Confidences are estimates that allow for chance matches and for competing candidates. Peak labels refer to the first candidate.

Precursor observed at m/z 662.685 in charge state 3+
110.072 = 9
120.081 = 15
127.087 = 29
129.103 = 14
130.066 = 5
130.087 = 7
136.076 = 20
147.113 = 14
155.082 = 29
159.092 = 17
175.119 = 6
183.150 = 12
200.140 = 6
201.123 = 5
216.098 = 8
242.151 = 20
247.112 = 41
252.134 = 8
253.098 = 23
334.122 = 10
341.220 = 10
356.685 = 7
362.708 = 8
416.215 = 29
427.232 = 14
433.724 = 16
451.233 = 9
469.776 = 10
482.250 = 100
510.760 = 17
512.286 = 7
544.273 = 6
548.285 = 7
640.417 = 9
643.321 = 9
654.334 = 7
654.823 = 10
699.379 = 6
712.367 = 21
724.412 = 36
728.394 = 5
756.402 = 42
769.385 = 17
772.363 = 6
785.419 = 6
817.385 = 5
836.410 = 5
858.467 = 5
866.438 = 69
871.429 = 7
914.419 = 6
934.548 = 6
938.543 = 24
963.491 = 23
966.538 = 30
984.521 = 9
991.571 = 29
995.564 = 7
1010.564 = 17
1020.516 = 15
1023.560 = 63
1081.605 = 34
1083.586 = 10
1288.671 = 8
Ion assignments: y11++ 482.250; y10 866.438; b11 1023.560; b8 756.402; b10 966.538; internal GP-CO 127.087; y4 416.215; internal GP 155.082; a10 938.543; y11 963.491; y8 712.367; y9 769.385; y12++ 510.760; y10++ 433.724; y12 1020.516; b9++ 427.232; y1-H2O 129.103; y1 147.113; internal PGPAGA 451.233; internal GPP 252.134; y8++ 356.685; b11++ 512.286; y1-NH3 130.087; a11 995.564; y6 544.273; b7 699.379
Interpretation: DGVRGLTGPIGPPGPAGAPGDK (0.99)
Mods: none
Explained intensity: 58%
Backbone bonds with an ion: 11 of 21
From protein: Collagen alpha-1(I) chain (COL1A1, P02452)
Precursor neutral mass: 1985.033 Da
Residues the ladder does not order: D1-T7, P15-A16, G17-A18, P19-D21

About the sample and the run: Material from Homo sapiens was analysed. Recorded for this sample: material: cells; extract: HLA class I bound peptides (immunoprecipitation); fraction: SCX fraction 2. How were the ions fragmented? By HCD.